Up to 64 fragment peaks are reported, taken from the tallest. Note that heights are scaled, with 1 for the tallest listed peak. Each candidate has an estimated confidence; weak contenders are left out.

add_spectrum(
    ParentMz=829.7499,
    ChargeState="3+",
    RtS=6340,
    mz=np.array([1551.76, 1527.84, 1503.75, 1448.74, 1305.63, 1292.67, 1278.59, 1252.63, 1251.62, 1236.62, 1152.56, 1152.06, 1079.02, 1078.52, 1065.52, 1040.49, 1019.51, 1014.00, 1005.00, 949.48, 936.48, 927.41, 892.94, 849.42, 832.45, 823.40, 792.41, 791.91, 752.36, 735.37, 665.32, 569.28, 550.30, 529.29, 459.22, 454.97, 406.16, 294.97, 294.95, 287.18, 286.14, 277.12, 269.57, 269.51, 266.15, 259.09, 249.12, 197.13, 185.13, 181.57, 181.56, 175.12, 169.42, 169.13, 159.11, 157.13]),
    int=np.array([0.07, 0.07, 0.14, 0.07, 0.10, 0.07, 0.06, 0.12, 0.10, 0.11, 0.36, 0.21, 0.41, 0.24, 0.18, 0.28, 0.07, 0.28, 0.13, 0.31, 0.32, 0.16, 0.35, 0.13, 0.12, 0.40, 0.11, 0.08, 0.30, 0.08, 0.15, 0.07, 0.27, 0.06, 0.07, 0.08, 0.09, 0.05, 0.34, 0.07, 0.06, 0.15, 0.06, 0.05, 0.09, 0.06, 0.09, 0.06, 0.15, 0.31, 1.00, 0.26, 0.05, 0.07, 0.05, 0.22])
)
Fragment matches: 175.12 y1, 550.30 y4, 665.32 y5, 752.36 y6, 823.40 y7, 936.48 y8, 1065.52 y9, 1251.62 y11, 849.42 y15++, 892.94 y16++, 949.48 y17++, 1014.00 y18++, 1078.52 y19++, 1152.06 y20++, 185.13 b2, 927.41 b8, 1040.49 b9, 1236.62 b11, 1551.76 b14, 1005.00 y18-H2O++, 1305.63 b12-H2O, 157.13 a2, 169.13 int(PV-CO), 197.13 int(PV), 249.12 int(FE-CO), 259.09 int(EE), 277.12 int(FE), 406.16 int(FEE), 1079.02 y19++ 13C, 1152.56 y20++ 13C, 1252.63 y11 13C
Likeliest peptide: AIFEELSDIPVSVELASDFLDR and a sodium ion in place of a proton (+21.982 Da), position not fixed by the fragments 90%
Species: Saccharomyces cerevisiae
Measured neutral mass: 2486.228 Da

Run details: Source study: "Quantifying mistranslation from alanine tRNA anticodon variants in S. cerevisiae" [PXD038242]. The biological source of the sample is Saccharomyces cerevisiae. Sample details: material: cells; medium: medium lacking leucine and uracil. Digestion: trypsin. The fragmentation method was HCD, and the measurements were made on Orbitrap Eclipse.